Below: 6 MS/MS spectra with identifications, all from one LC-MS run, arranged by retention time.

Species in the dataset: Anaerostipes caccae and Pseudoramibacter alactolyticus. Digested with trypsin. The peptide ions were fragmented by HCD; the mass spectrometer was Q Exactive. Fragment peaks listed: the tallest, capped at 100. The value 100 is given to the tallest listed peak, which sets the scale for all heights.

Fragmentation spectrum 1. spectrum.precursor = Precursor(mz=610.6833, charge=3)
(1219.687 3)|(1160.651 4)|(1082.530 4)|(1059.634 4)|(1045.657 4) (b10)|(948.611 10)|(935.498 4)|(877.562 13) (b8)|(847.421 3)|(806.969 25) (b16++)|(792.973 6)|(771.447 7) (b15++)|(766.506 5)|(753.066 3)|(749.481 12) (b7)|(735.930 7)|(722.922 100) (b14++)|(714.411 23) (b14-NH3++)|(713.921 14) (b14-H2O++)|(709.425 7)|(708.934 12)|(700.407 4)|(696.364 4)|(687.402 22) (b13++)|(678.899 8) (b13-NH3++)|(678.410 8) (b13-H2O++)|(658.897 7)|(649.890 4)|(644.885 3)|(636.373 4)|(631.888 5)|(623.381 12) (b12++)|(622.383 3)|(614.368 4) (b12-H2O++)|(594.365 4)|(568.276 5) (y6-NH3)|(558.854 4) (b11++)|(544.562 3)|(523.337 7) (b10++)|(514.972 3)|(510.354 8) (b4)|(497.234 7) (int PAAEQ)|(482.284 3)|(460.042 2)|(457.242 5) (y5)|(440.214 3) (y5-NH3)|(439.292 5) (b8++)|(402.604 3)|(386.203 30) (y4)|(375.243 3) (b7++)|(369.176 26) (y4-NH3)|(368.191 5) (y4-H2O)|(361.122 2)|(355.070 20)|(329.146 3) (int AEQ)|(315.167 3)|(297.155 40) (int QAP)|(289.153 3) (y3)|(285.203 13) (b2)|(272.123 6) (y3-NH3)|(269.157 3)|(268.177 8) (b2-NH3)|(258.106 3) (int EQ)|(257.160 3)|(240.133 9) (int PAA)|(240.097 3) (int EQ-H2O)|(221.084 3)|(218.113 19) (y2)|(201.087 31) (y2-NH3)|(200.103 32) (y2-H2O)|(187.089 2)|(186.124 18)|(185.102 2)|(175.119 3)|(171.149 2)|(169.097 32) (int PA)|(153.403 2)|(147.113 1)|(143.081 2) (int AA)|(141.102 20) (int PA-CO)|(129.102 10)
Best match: KRPKPAAKPAAEQAPAQA
Match confidence: near certain
Monoisotopic mass: 1829.0272 Da | Intensity explained: 74% | Bonds covered: 11 of 17 | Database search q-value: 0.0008 | Order taken from the database: K1-R2, P3-K4, P5-A7, P9-A10, Q17-A18

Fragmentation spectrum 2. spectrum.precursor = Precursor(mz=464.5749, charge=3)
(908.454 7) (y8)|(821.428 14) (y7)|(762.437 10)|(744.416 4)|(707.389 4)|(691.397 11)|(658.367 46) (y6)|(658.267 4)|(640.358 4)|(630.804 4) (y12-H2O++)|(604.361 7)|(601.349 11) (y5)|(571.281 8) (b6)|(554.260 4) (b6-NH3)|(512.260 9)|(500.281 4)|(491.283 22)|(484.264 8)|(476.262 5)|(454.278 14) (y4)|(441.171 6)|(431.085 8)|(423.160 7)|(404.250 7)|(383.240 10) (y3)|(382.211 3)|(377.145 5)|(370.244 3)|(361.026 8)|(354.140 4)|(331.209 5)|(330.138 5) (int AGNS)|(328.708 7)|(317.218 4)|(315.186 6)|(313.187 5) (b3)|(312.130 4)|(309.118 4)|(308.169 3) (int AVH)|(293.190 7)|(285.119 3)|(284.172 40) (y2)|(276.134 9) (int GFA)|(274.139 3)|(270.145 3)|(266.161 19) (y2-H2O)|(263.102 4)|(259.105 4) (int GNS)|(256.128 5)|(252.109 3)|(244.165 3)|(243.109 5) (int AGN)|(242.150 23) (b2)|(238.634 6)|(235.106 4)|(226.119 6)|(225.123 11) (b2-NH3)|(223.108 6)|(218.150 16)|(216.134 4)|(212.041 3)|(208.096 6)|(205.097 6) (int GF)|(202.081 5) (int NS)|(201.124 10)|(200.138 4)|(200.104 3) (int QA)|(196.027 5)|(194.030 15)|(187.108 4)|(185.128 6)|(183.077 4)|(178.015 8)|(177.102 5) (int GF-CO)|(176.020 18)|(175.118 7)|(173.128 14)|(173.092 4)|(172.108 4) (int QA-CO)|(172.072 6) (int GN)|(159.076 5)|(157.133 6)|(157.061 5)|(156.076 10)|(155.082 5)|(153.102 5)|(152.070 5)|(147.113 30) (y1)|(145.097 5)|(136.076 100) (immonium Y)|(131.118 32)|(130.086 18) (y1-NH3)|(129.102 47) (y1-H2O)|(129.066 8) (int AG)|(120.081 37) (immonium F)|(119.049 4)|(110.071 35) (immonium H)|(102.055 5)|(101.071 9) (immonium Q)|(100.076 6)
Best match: LQAGNSYGFAVHK
Match confidence: near certain
Monoisotopic mass: 1390.6993 Da | Intensity explained: 55% | Bonds covered: 10 of 12 | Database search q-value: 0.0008 | Order taken from the database: L1-Q2, G4-N5

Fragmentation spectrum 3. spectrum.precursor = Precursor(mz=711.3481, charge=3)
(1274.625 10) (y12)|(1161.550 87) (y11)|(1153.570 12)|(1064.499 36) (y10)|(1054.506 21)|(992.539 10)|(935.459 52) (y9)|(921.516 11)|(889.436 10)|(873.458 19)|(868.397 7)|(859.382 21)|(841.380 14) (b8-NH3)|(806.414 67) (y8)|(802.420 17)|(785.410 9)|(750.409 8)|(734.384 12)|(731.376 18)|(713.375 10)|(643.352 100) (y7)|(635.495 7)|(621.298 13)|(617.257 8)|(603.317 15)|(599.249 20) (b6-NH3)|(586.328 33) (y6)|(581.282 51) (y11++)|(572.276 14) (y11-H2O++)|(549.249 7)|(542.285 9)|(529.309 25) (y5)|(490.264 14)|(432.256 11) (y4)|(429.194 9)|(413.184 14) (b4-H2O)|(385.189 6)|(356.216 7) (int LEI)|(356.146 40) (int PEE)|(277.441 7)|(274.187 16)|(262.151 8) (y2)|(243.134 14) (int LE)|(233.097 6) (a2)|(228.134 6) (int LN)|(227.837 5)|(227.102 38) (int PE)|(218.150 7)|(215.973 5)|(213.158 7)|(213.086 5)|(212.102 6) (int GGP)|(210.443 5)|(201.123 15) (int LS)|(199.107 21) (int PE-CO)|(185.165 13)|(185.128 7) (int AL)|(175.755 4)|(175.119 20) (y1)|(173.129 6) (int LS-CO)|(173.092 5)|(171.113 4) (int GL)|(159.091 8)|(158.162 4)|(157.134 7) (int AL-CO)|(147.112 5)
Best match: EMGLNALEIPEEYGGPGLSR
Match confidence: near certain
Monoisotopic mass: 2131.0256 Da | Intensity explained: 67% | Bonds covered: 11 of 19 | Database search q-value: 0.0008 | Order taken from the database: E1-E8, G17-L18

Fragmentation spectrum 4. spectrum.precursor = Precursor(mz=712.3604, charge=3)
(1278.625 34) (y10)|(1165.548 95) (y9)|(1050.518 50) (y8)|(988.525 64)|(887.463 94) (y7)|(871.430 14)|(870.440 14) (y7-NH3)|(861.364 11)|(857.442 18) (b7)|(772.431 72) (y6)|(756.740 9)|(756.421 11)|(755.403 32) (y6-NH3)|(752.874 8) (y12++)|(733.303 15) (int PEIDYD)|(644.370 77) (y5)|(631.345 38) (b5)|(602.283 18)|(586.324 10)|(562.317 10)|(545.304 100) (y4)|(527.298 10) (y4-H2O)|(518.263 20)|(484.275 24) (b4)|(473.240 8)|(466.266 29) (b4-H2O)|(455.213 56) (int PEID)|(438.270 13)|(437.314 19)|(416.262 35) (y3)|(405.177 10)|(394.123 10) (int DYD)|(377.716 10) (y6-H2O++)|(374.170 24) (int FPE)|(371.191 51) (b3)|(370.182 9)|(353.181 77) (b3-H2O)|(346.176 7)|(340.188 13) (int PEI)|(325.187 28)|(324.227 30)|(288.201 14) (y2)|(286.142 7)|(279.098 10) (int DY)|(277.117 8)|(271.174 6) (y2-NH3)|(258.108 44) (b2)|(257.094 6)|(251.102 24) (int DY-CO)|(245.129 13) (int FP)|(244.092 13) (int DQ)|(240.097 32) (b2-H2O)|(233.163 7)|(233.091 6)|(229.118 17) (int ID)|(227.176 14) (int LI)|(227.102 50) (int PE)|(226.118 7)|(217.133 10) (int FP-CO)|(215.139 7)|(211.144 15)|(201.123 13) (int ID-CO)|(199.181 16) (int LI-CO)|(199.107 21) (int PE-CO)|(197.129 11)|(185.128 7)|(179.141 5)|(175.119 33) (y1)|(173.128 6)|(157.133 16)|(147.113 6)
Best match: EQLIFPEIDYDQVEQIR
Match confidence: near certain
Monoisotopic mass: 2134.0582 Da | Intensity explained: 76% | Bonds covered: 14 of 16 | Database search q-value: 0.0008 | Order taken from the database: E1-Q2, P6-E7

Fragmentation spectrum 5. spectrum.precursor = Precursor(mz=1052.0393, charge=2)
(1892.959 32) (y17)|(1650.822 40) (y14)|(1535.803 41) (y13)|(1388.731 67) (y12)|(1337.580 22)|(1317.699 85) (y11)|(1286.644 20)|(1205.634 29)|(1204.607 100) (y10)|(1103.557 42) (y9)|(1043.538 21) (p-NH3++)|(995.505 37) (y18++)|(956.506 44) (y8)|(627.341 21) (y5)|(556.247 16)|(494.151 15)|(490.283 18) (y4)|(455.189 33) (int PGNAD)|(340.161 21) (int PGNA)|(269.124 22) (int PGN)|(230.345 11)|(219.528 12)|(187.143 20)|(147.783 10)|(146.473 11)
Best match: IPGNADFALTFSELHALMR
Match confidence: near certain
Monoisotopic mass: 2102.0619 Da | Intensity explained: 79% | Bonds covered: 11 of 18 | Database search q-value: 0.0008 | Order taken from the database: G3-A5, S12-L14, A16-R19

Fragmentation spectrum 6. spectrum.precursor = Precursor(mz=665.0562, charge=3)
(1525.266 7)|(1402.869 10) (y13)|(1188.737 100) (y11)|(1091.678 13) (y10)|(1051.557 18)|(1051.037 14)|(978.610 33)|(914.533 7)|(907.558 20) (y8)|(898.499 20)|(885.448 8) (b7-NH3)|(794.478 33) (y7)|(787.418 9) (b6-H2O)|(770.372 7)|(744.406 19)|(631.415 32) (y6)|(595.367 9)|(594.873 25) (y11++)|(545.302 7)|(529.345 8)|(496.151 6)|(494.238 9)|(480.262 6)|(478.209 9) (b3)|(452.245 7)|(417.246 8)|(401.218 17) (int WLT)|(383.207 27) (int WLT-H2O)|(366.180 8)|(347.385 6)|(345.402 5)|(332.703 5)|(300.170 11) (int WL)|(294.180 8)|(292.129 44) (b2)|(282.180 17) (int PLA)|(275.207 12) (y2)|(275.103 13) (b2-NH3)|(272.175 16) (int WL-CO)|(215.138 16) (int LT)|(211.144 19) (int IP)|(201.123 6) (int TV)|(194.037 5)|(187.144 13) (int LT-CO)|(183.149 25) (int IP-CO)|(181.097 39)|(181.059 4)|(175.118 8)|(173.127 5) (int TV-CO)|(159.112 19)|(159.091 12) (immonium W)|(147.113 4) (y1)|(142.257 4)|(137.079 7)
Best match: YQWLTIPLALYGTVVKK
Match confidence: near certain
Monoisotopic mass: 1992.1448 Da | Intensity explained: 63% | Bonds covered: 10 of 16 | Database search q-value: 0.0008 | Order taken from the database: Y1-Q2, T5-I6, L8-A9, G12-V15